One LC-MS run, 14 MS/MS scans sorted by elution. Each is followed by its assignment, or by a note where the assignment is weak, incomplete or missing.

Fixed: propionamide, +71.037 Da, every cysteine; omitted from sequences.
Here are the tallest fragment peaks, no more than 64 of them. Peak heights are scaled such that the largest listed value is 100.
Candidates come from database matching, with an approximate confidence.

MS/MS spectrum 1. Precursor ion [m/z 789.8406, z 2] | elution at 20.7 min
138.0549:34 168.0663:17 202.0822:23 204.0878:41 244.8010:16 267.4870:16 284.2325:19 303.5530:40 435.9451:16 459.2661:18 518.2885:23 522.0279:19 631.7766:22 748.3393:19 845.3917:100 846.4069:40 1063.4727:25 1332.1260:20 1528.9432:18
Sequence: NSDQASMPDN(deam)TAAQK
Match confidence: probable, 85%
Alternative assignments: none
Chemical formula: C61H99N19O28S
Share of listed intensity explained: 40%
Measured neutral mass: 1577.667 Da
Peaks accounted for: 518.2885 (y_5+), 748.3393 (y_7+), 845.3917 (y_8+), 1063.4727 (y_10+), 631.7766 (y_12++), 202.0822 (b_2+)

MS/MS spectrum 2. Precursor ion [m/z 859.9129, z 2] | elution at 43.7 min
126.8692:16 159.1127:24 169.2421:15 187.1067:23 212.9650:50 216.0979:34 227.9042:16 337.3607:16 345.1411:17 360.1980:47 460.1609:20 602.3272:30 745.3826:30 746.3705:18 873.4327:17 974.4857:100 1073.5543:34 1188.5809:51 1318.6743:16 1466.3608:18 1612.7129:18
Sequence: SVTNEDVTQE(me)ELGGAR
Match confidence: probable, 85%
Alternative assignments: SVTNEDVTQEE(me)LGGAR (outside chance, 5%)
Positional isomers that this scan does not fully resolve.
Chemical formula: C69H115N21O30
Share of listed intensity explained: 67%
Measured neutral mass: 1717.811 Da
Peaks accounted for (best match): 360.1980 (y_4+), 602.3272 (y_6+), 745.3826 (y_7+), 873.4327 (y_8+), 974.4857 (y_9+), 1073.5543 (y_10+), 1188.5809 (y_11+), 187.1067 (b_2+), 159.1127 (a_2+), 216.0979 (internal TN), 345.1411 (internal TNE)

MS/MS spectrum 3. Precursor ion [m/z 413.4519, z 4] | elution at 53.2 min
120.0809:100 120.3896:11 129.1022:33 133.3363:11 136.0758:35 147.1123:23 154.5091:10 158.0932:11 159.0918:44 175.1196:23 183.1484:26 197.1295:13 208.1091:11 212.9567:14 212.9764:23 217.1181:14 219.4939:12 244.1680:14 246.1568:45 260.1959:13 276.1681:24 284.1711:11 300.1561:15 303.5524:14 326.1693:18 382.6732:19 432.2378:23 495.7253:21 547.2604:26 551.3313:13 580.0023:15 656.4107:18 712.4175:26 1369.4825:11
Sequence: FGHDGLHEPLDWAR as its M+1 isotope
Match confidence: probable, 90%
Alternative assignments: none
Chemical formula: C75H104N22O21
Share of listed intensity explained: 46%
Measured neutral mass: 1649.778 Da (M+1 peak)
Peaks accounted for: 175.1196 (y_1+), 246.1568 (y_2+), 432.2378 (y_3+), 547.2604 (y_4+), 382.6732 (b_7++), 495.7253 (b_9++), 158.0932 (y_1-NH3+), 208.1091 (y_3-NH3++), 326.1693 (internal PLD), 120.0809 (imm(F)), 159.0918 (imm(W))

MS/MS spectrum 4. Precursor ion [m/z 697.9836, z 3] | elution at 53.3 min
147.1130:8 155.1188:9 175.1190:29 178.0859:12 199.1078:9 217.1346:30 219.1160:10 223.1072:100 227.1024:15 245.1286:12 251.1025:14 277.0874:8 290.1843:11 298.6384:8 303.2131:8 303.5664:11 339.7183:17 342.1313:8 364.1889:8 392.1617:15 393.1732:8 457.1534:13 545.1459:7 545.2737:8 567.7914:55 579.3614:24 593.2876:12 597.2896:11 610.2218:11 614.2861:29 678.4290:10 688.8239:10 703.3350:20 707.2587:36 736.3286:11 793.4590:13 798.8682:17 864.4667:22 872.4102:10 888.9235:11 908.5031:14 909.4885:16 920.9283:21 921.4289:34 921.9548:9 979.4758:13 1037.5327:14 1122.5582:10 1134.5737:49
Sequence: SYPFM(ox)EGEPEDDVYLKR as its M+1 isotope
Match confidence: secure, 99%
Alternative assignments: none
Chemical formula: C93H135N21O32S
Share of listed intensity explained: 67%
Measured neutral mass: 2090.929 Da (M+1 peak)
Peaks accounted for: 175.1190 (y_1+), 303.2131 (y_2+), 579.3614 (y_4+), 290.1843 (y_4++), 678.4290 (y_5+), 339.7183 (y_5++), 793.4590 (y_6+), 1037.5327 (y_8+), 1134.5737 (y_9+), 567.7914 (y_9++), 798.8682 (y_13++), 872.4102 (y_14++), 920.9283 (y_15++), 614.2861 (y_15+++), 251.1025 (b_2+), 888.9235 (y_15-CH4SO++), 223.1072 (a_2+), 199.1078 (internal EP-CO), 217.1346 (internal PF-CO), 227.1024 (internal EP), 245.1286 (internal PF), 277.0874 (internal M(ox)E), 342.1313 (internal PED), 392.1617 (internal PFM(ox)), 457.1534 (internal PEDD), 921.4289 (y_15++ isotope)

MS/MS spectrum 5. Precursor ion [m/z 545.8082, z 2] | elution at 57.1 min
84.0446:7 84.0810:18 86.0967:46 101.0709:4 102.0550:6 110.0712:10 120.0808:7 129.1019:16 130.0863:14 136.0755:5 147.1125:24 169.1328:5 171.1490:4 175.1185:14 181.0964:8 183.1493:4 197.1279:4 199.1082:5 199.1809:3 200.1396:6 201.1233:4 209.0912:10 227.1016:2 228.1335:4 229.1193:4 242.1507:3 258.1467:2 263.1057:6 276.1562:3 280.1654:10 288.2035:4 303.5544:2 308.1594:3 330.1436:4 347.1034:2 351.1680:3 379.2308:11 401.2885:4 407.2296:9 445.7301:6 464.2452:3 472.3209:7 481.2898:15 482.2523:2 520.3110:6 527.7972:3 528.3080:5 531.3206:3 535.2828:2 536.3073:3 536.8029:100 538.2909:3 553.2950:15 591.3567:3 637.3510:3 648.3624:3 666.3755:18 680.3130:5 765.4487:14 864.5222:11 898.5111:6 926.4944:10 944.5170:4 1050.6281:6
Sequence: EPVVLALAEK plus a sodium ion in place of a proton (+21.982 Da), site not determined
Match confidence: probable, 90%
Alternative assignments: none
Measured neutral mass: 1089.602 Da
Peaks accounted for: 147.1125 (y_1+), 482.2523 (y_4+), 553.2950 (y_5+), 666.3755 (y_6+), 765.4487 (y_7+), 864.5222 (y_8+), 481.2898 (y_9++), 227.1016 (b_2+), 944.5170 (b_9+), 129.1019 (y_1-H2O+), 130.0863 (y_1-NH3+), 351.1680 (y_3-H2O+), 464.2452 (y_4-H2O+), 535.2828 (y_5-H2O+), 648.3624 (y_6-H2O+), 209.0912 (b_2-H2O+), 308.1594 (b_3-H2O+), 407.2296 (b_4-H2O+), 520.3110 (b_5-H2O+), 591.3567 (b_6-H2O+), 926.4944 (b_9-H2O+), 102.0550 (a_1+), 199.1082 (a_2+), 536.8029 (prec-H2O++), 169.1328 (internal PV-CO), 197.1279 (internal PV), 84.0446 (imm(E-H2O)), 84.0810 (imm(K-NH3)), 86.0967 (imm(L/I))

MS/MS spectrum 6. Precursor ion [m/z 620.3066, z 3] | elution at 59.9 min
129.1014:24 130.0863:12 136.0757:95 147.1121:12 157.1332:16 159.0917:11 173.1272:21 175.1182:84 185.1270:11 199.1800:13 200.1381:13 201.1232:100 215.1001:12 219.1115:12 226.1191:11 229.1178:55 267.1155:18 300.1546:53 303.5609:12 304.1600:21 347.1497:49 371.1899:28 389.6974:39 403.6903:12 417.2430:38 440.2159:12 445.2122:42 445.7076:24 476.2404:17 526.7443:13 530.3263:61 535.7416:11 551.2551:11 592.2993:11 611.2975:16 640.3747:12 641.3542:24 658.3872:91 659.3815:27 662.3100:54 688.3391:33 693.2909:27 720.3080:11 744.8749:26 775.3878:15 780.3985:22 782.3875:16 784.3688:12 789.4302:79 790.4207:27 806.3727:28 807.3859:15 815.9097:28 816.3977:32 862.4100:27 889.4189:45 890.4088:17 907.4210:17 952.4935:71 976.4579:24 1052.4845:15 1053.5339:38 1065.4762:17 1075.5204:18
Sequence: PNTHENLTYMQLLER
Match confidence: secure, 99%
Alternative assignments: none
Chemical formula: C80H127N23O26S
Share of listed intensity explained: 46%
Measured neutral mass: 1857.898 Da
Peaks accounted for: 175.1182 (y_1+), 304.1600 (y_2+), 417.2430 (y_3+), 530.3263 (y_4+), 658.3872 (y_5+), 789.4302 (y_6+), 952.4935 (y_7+), 1053.5339 (y_8+), 693.2909 (b_6+), 347.1497 (b_6++), 806.3727 (b_7+), 403.6903 (b_7++), 907.4210 (b_8+), 535.7416 (b_9++), 640.3747 (y_5-H2O+), 641.3542 (y_5-NH3+), 889.4189 (b_8-H2O+), 445.2122 (b_8-H2O++), 526.7443 (b_9-H2O++), 136.0757 (imm(Y))

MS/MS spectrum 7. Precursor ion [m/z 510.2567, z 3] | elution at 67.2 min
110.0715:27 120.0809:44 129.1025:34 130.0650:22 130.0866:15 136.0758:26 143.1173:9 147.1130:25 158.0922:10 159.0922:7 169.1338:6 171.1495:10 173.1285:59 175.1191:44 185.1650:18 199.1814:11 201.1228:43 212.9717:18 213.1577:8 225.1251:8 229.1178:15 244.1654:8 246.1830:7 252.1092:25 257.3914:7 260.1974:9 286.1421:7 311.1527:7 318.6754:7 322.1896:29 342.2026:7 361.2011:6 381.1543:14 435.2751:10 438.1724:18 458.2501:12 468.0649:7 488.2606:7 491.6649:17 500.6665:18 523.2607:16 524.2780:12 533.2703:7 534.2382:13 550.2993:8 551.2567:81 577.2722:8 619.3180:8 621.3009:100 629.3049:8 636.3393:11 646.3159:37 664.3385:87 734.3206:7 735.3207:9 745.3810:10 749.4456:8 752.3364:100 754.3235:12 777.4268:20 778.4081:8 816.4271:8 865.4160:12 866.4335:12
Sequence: NHEGLLLMD(-h2o)TTFR
Match confidence: uncertain, 50%
Alternative assignments: NHEGLLLMDT(-h2o)TFR (outside chance, 20%); NHEGLLLMDTT(-h2o)FR (outside chance, 20%)
Positional isomers that this scan does not fully resolve.
Measured neutral mass: 1527.748 Da
Peaks accounted for (best match): 175.1191 (y_1+), 322.1896 (y_2+), 524.2780 (y_4+), 621.3009 (y_5+), 311.1527 (y_5++), 752.3364 (y_6+), 865.4160 (y_7+), 252.1092 (b_2+), 381.1543 (b_3+), 438.1724 (b_4+), 551.2567 (b_5+), 664.3385 (b_6+), 777.4268 (b_7+), 158.0922 (y_1-NH3+), 734.3206 (y_6-H2O+), 735.3207 (y_6-NH3+), 534.2382 (b_5-NH3+), 523.2607 (a_5+), 110.0715 (imm(H)), 120.0809 (imm(F))

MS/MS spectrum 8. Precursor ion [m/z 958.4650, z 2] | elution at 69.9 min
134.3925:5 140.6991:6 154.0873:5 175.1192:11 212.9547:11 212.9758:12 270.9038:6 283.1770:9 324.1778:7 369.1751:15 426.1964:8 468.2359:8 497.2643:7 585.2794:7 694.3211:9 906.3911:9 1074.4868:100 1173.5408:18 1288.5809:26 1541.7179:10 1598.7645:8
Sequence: GFIGPGVDVPAPDMSTGE(me)R
Match confidence: outside chance, 35%
Alternative assignments: none
Measured neutral mass: 1914.915 Da
Peaks accounted for: 175.1192 (y_1+), 694.3211 (y_6+), 906.3911 (y_8+), 1074.4868 (y_10+), 1173.5408 (y_11+), 1288.5809 (y_12+), 1541.7179 (b_16+), 1598.7645 (b_17+), 369.1751 (internal PGVD)

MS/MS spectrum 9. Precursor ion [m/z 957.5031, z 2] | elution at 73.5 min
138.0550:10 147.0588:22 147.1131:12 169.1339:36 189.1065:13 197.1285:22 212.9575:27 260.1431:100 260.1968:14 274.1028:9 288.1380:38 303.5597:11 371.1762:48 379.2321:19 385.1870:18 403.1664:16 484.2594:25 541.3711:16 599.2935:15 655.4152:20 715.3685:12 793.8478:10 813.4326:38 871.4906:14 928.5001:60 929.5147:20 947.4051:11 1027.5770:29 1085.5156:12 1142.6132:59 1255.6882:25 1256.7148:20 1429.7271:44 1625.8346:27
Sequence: CLPVCIDVGTDNPALLK as its M+1 isotope
Match confidence: secure, 99%
Alternative assignments: none
Chemical formula: C83H141N21O26S2
Share of listed intensity explained: 78%
Measured neutral mass: 1912.992 Da (M+1 peak)
Peaks accounted for: 147.1131 (y_1+), 260.1968 (y_2+), 541.3711 (y_5+), 655.4152 (y_6+), 871.4906 (y_8+), 928.5001 (y_9+), 1027.5770 (y_10+), 1142.6132 (y_11+), 1255.6882 (y_12+), 1429.7271 (y_13+), 715.3685 (y_13++), 813.4326 (y_15++), 288.1380 (b_2+), 385.1870 (b_3+), 484.2594 (b_4+), 147.0588 (a_1+), 260.1431 (a_2+), 169.1339 (internal PV-CO), 197.1285 (internal PV), 274.1028 (internal GTD), 371.1762 (internal PVC), 403.1664 (internal CID)

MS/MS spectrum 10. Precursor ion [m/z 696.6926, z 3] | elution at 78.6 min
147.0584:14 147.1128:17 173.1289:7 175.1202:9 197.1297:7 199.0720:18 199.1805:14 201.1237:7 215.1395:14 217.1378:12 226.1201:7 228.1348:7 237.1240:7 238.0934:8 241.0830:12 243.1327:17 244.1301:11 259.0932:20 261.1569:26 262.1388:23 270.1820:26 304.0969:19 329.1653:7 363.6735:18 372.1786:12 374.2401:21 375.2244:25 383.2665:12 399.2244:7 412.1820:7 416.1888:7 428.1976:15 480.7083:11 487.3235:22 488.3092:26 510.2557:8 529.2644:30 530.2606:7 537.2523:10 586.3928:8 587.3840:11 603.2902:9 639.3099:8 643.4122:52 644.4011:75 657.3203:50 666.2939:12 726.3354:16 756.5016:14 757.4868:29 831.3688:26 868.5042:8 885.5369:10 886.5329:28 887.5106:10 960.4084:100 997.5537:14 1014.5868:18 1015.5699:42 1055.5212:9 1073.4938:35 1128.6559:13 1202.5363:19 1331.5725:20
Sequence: KGDEVQCEIEELGVIIN(deam)K
Match confidence: favoured, 75%
Alternative assignments: none
Measured neutral mass: 2087.056 Da
Peaks accounted for: 147.1128 (y_1+), 262.1388 (y_2+), 375.2244 (y_3+), 488.3092 (y_4+), 587.3840 (y_5+), 644.4011 (y_6+), 757.4868 (y_7+), 886.5329 (y_8+), 1015.5699 (y_9+), 1128.6559 (y_10+), 529.2644 (b_5+), 657.3203 (b_6+), 329.1653 (b_6++), 831.3688 (b_7+), 416.1888 (b_7++), 960.4084 (b_8+), 480.7083 (b_8++), 1073.4938 (b_9+), 537.2523 (b_9++), 1202.5363 (b_10+), 1331.5725 (b_11+), 666.2939 (b_11++), 244.1301 (y_2-H2O+), 868.5042 (y_8-H2O+), 997.5537 (y_9-H2O+), 412.1820 (b_4-H2O+), 639.3099 (b_6-H2O+), 215.1395 (internal EI-CO), 228.1348 (internal VQ), 241.0830 (internal EE-H2O), 243.1327 (internal EI), 259.0932 (internal EE), 270.1820 (internal LGV), 304.0969 (internal CE), 372.1786 (internal EIE), 383.2665 (internal LGVI), 399.2244 (internal ELGV)

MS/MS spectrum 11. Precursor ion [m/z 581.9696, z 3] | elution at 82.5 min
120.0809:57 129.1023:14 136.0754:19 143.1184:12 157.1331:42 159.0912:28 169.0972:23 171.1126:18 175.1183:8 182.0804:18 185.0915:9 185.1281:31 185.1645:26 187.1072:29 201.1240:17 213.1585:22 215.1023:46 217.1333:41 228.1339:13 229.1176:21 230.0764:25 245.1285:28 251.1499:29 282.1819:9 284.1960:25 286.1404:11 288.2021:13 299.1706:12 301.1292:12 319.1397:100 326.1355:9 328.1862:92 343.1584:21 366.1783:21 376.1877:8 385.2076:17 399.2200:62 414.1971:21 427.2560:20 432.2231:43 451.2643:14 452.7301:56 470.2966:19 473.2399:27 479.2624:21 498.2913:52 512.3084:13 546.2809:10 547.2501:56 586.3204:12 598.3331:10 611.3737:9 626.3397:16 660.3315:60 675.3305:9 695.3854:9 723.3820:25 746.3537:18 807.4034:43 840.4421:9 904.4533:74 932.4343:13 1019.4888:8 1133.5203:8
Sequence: VDIVAINDPFIDLHY
Match confidence: secure, 99%
Alternative assignments: none
Chemical formula: C82H122N18O24
Share of listed intensity explained: 85%
Measured neutral mass: 1742.887 Da
Peaks accounted for: 182.0804 (y_1+), 319.1397 (y_2+), 432.2231 (y_3+), 547.2501 (y_4+), 660.3315 (y_5+), 807.4034 (y_6+), 904.4533 (y_7+), 452.7301 (y_7++), 1019.4888 (y_8+), 1133.5203 (y_9+), 215.1023 (b_2+), 328.1862 (b_3+), 427.2560 (b_4+), 498.2913 (b_5+), 611.3737 (b_6+), 840.4421 (b_8+), 301.1292 (y_2-H2O+), 187.1072 (a_2+), 470.2966 (a_5+), 143.1184 (internal VA-CO), 157.1331 (internal AI-CO), 171.1126 (internal VA), 185.1281 (internal AI), 185.1645 (internal IV-CO), 201.1240 (internal DI-CO), 213.1585 (internal IV), 217.1333 (internal PF-CO), 228.1339 (internal IN), 229.1176 (internal DI), 230.0764 (internal ND), 245.1285 (internal PF), 251.1499 (internal LH), 284.1960 (internal IVA), 299.1706 (internal AIN), 343.1584 (internal IND), 366.1783 (internal DLH), 376.1877 (internal FID), 399.2200 (internal DIVA), 414.1971 (internal AIND), 473.2399 (internal DPFI), 479.2624 (internal IDLH), 586.3204 (internal PFIDL), 723.3820 (internal PFIDLH), 120.0809 (imm(F)), 136.0754 (imm(Y))

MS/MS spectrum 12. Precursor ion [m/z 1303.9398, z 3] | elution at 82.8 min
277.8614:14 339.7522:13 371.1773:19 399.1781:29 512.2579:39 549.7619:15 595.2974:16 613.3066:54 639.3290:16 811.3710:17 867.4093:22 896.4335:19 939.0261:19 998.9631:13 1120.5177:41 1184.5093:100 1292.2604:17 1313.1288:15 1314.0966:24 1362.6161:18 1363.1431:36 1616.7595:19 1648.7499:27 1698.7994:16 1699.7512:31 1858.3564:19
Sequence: GHGFITPADGGPDIFLHISDVEGEYVPM(ox)EGDEVTYK as its M+2 isotope
Match confidence: probable, 85%
Alternative assignments: none
Chemical formula: C175H255N41O59S
Share of listed intensity explained: 59%
Measured neutral mass: 3908.798 Da (M+2 peak)
Peaks accounted for: 639.3290 (y_5+), 811.3710 (y_7+), 1184.5093 (y_10+), 1698.7994 (y_31++), 399.1781 (b_4+), 512.2579 (b_5+), 613.3066 (b_6+), 896.4335 (b_9+), 1313.1288 (b_25++), 1699.7512 (b_32++), 1120.5177 (y_10-CH4SO+), 595.2974 (b_6-H2O+)

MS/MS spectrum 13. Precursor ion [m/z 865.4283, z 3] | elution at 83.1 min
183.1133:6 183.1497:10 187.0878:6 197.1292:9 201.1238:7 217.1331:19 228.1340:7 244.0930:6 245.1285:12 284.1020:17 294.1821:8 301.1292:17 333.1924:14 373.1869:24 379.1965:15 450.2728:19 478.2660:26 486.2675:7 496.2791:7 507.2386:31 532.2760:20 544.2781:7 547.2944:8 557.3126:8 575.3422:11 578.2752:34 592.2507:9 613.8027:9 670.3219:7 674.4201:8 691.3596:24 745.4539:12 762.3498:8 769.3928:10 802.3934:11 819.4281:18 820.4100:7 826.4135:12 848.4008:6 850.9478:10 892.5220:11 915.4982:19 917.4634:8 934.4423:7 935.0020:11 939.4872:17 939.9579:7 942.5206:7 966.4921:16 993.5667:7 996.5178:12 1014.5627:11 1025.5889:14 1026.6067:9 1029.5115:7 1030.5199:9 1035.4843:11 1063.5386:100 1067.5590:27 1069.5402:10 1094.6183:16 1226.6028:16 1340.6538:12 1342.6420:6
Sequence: EPLGVCVGIGAWNYPFQIACWK as its M+1 isotope
Match confidence: secure, 99%
Alternative assignments: none
Chemical formula: C122H177N29O30S2
Share of listed intensity explained: 61%
Measured neutral mass: 2593.263 Da (M+1 peak)
Peaks accounted for: 333.1924 (y_2+), 507.2386 (y_3+), 578.2752 (y_4+), 691.3596 (y_5+), 819.4281 (y_6+), 966.4921 (y_7+), 1063.5386 (y_8+), 532.2760 (y_8++), 1226.6028 (y_9+), 613.8027 (y_9++), 1340.6538 (y_10+), 496.2791 (b_5+), 670.3219 (b_6+), 769.3928 (b_7+), 826.4135 (b_8+), 939.4872 (b_9+), 996.5178 (b_10+), 1067.5590 (b_11+), 802.3934 (y_6-NH3+), 379.1965 (b_4-H2O+), 478.2660 (b_5-H2O+), 217.1331 (internal PF-CO), 228.1340 (internal GIG), 245.1285 (internal PF), 301.1292 (internal WN), 373.1869 (internal PFQ), 486.2675 (internal PFQI), 557.3126 (internal PFQIA)

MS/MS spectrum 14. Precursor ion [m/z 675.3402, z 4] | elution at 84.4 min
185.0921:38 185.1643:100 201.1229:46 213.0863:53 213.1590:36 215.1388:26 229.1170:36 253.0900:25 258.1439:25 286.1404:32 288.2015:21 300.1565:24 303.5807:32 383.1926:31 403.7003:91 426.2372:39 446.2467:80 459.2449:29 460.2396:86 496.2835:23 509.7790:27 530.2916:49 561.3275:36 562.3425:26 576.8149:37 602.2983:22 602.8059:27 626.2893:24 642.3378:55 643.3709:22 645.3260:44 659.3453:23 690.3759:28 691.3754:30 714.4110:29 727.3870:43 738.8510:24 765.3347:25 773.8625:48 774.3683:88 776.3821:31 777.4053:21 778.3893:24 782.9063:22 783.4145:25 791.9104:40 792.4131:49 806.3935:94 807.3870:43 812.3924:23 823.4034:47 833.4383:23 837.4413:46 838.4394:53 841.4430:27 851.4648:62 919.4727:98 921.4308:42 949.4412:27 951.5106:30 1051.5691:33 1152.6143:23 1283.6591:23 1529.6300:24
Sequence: VIHDHFGIVEGLMTTVHAIT(ph)ATQK
Match confidence: uncertain, 50%
Alternative assignments: VIHDHFGIVEGLMTTVHAITAT(ph)QK (uncertain, 45%)
Positional isomers that this scan does not fully resolve.
Measured neutral mass: 2697.332 Da
Peaks accounted for (best match): 812.3924 (y_7+), 949.4412 (y_8+), 776.3821 (y_14++), 213.1590 (b_2+), 602.2983 (b_5+), 806.3935 (b_7+), 403.7003 (b_7++), 919.4727 (b_8+), 460.2396 (b_8++), 509.7790 (b_9++), 602.8059 (b_11++), 659.3453 (b_12++), 258.1439 (y_2-NH3+), 530.2916 (y_5-H3PO4+), 643.3709 (y_6-H3PO4+), 714.4110 (y_7-H3PO4+), 851.4648 (y_8-H3PO4+), 426.2372 (y_8-H3PO4++), 1051.5691 (y_10-H3PO4+), 1152.6143 (y_11-H3PO4+), 576.8149 (y_11-H3PO4++), 1283.6591 (y_12-H3PO4+), 642.3378 (y_12-H3PO4++), 727.3870 (y_14-H3PO4++), 791.9104 (y_15-H3PO4++), 841.4430 (y_16-H3PO4++), 185.1643 (a_2+), 201.1229 (internal TV), 229.1170 (internal VE), 253.0900 (internal HD), 286.1404 (internal VEG), 300.1565 (internal EGL), 792.4131 (y_15-H3PO4++ isotope)

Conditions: The sample material stems from Bos taurus. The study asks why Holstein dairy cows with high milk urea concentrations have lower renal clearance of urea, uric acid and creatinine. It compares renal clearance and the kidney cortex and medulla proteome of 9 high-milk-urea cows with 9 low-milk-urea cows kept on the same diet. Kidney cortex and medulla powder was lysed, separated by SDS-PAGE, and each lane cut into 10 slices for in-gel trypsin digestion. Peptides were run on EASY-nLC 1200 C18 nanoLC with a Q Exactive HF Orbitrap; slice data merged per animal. Conditions of this sample: strain: German Holstein; material: kidney cortex and medulla; medium: total mixed ration, 15% crude protein. Protease used: trypsin. Mass spectrometer used: Q Exactive HF.